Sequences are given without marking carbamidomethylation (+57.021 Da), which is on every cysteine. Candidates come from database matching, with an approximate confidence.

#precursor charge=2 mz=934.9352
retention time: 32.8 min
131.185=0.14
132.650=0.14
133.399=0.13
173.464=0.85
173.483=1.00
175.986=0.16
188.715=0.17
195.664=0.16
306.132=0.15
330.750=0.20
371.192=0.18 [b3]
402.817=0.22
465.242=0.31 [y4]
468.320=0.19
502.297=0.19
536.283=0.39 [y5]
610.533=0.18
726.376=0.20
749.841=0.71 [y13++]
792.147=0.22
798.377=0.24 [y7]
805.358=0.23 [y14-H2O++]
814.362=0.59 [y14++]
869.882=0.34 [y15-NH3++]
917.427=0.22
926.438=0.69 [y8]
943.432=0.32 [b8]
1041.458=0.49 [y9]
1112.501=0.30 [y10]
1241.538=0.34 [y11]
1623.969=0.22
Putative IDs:
#1 IQEKEEADQFDAFGNK 99%
Formula: C81H121N21O30
Calculated monoisotopic mass: 1867.8588 Da
Share of listed intensity explained: 52%
Backbone bonds with an ion: 9 of 15
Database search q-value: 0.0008
Protein: Elongation factor 3 (tef3, B6K119)
Residues: 996-1011
Organism: Schizosaccharomyces japonicus
Precursor neutral mass: 1867.856 Da
Residues the ladder does not order: I1-Q2, K4-E5, F10-D11, F13-K16

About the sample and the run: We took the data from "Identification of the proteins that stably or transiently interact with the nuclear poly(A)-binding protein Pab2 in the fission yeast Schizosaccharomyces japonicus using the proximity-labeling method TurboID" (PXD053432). The sample was obtained from Schizosaccharomyces japonicus. The study asks which proteins stably or transiently associate with the nuclear poly(A)-binding protein Pab2 in fission yeast Schizosaccharomyces japonicus, as part of work on Pab2's role in centromeric heterochromatin. Biotinylated proteins from a strain expressing Pab2-TurboID were compared with those from the untagged parental strain. Proteolytic enzyme: trypsin. Precursors were fragmented using HCD; instrument: Orbitrap Fusion.